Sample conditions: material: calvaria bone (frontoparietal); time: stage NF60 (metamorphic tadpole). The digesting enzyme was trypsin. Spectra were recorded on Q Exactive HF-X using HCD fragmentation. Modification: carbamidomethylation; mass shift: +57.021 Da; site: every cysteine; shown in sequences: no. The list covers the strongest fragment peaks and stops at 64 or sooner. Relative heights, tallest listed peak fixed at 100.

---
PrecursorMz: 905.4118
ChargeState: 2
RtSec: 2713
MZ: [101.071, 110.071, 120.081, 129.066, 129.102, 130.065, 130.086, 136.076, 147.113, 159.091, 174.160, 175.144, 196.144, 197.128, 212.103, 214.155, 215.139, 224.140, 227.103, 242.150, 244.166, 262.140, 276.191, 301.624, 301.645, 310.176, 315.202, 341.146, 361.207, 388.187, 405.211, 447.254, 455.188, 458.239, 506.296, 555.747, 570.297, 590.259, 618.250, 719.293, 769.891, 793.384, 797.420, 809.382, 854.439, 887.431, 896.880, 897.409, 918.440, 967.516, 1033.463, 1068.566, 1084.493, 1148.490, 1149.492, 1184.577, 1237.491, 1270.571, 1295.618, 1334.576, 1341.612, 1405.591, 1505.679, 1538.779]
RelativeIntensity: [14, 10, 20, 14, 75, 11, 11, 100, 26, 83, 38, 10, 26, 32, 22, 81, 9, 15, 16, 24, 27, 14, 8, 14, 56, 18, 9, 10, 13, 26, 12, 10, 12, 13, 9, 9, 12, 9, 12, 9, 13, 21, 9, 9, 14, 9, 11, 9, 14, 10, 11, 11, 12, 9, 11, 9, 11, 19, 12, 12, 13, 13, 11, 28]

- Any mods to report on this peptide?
  Yes, record oxidation on M11.

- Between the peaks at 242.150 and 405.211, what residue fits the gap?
  A gap of 163.061 fits tyrosine (Y), residue mass 163.063.

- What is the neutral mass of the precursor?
  The calculation (m/z − 1.00728) × 2 returns 1808.809 Da.

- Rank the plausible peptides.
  {"QIYAWDDGYQM[Oxidation]IYK": "near certain"}

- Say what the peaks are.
  - 101.071: a1
- 129.102: y1-H2O
- 130.086: y1-NH3
- 136.076: imm(Y)
- 147.113: y1
- 159.091: imm(W)
- 214.155: a2
- 224.140: b2-H2O
- 242.150: b2
- 310.176: y2
- 388.187: b3-NH3
- 405.211: b3
- 458.239: b4-H2O
- 506.296: y4-CH4SO
- 570.297: y4
- 797.420: y6-CH4SO
- 854.439: y7-CH4SO
- 918.440: y7
- 1033.463: y8
- 1084.493: y9-CH4SO
- 1148.490: y9
- 1149.492: y9 isotope
- 1270.571: y10-CH4SO
- 1334.576: y10
- 1341.612: y11-CH4SO
- 1405.591: y11

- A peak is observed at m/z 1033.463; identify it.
  At m/z 1033.463 the ion is y8, which denotes the last 8 residues (DGYQMIYK), charge 1+.

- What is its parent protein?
  Olfactomedin-like protein 3 isoform X1 (olfml3.S, A0A1L8H6G3), residues 396 to 409.

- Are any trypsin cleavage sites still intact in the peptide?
  The peptide contains none.